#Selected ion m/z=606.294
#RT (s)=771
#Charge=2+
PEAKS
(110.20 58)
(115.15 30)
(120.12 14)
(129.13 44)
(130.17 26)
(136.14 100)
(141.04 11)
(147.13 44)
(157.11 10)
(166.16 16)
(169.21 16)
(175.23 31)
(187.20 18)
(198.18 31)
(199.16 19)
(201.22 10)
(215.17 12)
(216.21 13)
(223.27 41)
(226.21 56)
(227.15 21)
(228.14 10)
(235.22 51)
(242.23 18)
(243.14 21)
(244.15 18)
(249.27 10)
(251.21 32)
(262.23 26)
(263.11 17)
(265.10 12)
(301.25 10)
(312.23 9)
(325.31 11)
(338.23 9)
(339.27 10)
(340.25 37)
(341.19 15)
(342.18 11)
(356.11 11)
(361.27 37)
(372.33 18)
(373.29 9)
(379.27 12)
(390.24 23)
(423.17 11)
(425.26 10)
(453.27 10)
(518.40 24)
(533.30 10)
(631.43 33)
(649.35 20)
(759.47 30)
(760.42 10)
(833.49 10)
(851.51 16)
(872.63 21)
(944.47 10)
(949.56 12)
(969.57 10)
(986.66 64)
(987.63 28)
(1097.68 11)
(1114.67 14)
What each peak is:
* 129.13 = y1-18
* 147.13 = y1
* 223.27 = a2
* 251.21 = b2
* 262.23 = y2
* 340.25 = b5(2+)
* 361.27 = y3
* 379.27 = b3
* 533.30 = y5
* 833.49 = y7
* 851.51 = b7
* 944.47 = y8-17
ID: HLQWNGDVDK
Confidence in the match: 0.99
Modifications: none
Formula: C53H78N16O17
Matched intensity: 23%
Bonds covered: 6 of 9
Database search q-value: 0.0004
From protein: Mitochondrial import receptor subunit TOM70 (726081, A0A7M7FYV5)
Residues: 483-492
Neutral mass: 1210.573 Da
Peptide ends: one end was not made by the enzyme
Residues whose order the peaks leave open: H1-L2, W4-N5, G6-D7

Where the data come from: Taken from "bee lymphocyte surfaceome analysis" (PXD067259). In terms of species, the sample is from Apis mellifera. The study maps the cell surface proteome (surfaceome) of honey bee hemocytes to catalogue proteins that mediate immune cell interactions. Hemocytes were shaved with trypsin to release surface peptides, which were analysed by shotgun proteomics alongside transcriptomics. Sample details: material: hemocytes; extract: cell-surface tryptic shaving peptides. Proteins were subjected to digestion with trypsin. Instrument and fragmentation method: Orbitrap Exploris 240, HCD. MS2 resolution: low (0.5 m/z tolerance).